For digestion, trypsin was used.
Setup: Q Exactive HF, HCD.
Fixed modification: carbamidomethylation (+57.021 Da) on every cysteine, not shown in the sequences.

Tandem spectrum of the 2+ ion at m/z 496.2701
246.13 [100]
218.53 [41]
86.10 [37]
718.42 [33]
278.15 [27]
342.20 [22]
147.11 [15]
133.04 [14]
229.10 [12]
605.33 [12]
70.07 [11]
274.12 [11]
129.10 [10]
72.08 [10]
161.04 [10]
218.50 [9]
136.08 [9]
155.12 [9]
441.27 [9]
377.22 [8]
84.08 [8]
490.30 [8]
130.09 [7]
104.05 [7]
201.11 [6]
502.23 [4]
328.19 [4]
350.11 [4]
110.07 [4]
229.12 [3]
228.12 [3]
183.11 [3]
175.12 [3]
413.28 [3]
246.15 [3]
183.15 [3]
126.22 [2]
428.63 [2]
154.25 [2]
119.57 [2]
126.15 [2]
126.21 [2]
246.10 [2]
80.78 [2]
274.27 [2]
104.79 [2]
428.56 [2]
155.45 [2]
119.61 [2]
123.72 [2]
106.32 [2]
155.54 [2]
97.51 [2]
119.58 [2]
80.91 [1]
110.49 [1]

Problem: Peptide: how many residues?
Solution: It has 8 residues.

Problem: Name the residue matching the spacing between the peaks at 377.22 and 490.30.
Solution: Difference 113.08, in line with leucine or isoleucine (L/I) (residue mass 113.08).

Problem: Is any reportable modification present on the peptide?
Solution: No.

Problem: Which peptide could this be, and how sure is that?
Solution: CIIDLVMK
Conf.: 0.99
Other candidates: none

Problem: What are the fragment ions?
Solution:
147.11,y(1)+
278.15,y(2)+
377.22,y(3)+
490.30,y(4)+
605.33,y(5)+
718.42,y(6)+
274.12,b(2)+
502.23,b(4)+
129.10,y(1)-H2O+
130.09,y(1)-NH3+
133.04,a(1)+
246.13,a(2)+
328.19,DLV internal
342.20,IID internal
441.27,IDLV internal
72.08,Imm-V
84.08,Imm-K-NH3
86.10,Imm-L/I
104.05,Imm-M

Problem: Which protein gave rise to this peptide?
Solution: Eukaryotic translation initiation factor 3 subunit D-1 (eIF3d1, Q9VCK0), residues 500 to 507.

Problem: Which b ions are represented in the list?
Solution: b2 and b4.

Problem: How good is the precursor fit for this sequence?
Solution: Referenced to the computed m/z of 496.2694, the error is +1.4 ppm.

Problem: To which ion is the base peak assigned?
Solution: Ion a(2)+ is the peak at m/z 246.13: the first 2 residues (CI), charge 1+, minus CO.